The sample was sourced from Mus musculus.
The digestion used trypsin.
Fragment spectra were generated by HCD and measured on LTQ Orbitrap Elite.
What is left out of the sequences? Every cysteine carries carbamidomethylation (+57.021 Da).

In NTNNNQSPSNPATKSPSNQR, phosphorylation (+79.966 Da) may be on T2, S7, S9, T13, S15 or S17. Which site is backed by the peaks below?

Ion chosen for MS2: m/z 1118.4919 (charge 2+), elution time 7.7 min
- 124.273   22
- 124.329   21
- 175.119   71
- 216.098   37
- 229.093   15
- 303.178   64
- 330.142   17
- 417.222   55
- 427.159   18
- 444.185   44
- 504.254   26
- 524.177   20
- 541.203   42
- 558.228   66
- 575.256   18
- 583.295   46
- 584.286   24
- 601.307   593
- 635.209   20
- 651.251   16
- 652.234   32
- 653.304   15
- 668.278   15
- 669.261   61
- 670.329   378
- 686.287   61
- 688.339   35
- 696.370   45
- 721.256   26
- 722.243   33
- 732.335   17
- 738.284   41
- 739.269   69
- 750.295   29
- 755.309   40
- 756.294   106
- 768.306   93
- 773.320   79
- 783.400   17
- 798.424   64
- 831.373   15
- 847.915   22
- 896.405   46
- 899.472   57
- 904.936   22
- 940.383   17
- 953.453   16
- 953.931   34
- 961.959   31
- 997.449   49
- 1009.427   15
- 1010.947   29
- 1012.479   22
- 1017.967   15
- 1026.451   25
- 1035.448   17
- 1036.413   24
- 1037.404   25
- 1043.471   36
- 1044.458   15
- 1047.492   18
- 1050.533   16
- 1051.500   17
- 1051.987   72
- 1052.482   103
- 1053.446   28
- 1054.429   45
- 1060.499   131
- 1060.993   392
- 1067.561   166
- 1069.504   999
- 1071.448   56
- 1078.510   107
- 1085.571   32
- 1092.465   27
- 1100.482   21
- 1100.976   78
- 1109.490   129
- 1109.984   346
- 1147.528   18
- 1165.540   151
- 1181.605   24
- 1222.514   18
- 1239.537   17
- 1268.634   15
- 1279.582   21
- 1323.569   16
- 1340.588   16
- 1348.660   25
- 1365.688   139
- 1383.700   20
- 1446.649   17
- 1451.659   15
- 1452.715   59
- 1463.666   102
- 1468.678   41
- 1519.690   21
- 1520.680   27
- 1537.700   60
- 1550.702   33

Modification at S15 explains y6 at 768.306, y7 at 896.405 and b14 at 1468.678; modification at T13 does not. Looking at y4 at 504.254 and y5 at 601.307, the match is with S15, not with S17. S15 accounts for y6 at 768.306, b10 at 1071.448 and y10 at 1165.540, which S9 cannot do. The position is S15, as in NTNNNQSPSNPATKS(+79.97)PSNQR.

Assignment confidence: 99%
Marked peaks: 1069.504 p-H3PO4(2+), 601.307 y5, 670.329 y6-H3PO4, 1109.984 p-NH3(2+), 1067.561 y10-H3PO4, 1165.540 y10, 1365.688 y13-H3PO4, 1109.490 p-H2O(2+), 756.294 b7-NH3, 1463.666 y13, 768.306 y6, 773.320 b7, 175.119 y1, 558.228 b5, 798.424 y7-H3PO4, 303.178 y2, 669.261 b6-NH3, 686.287 b6, 1537.700 b15-H3PO4, 1452.715 y14-H3PO4, 899.472 y8-H3PO4, 1071.448 b10, 417.222 y3, 997.449 y8, 896.405 y7, 583.295 y5-H2O, 1054.429 b10-NH3, 444.185 b4, 541.203 b5-NH3, 1468.678 b14, 755.309 b7-H2O, 216.098 b2, 953.931 y17(2+), 1550.702 y14, 961.959 y18-H3PO4(2+), 750.295 y6-H2O, 1010.947 y18(2+), 1053.446 b10-H2O, 504.254 y4, 584.286 y5-NH3, 1181.605 y11-H3PO4, 1012.479 y19-H3PO4(2+), 847.915 y16-H3PO4(2+), 904.936 y17-H3PO4(2+), 1279.582 y11, 427.159 b4-NH3, 1222.514 b12-NH3, 1147.528 y10-H2O, 1446.649 y13-NH3, 1239.537 b12, 732.335 y13(2+), 940.383 b9-NH3, 330.142 b3, 1323.569 b13-NH3, 1340.588 b13, 229.093 int(NN), 1268.634 y12-H3PO4, 1451.659 b14-NH3, 831.373 y15-NH3(2+), 668.278 b6-H2O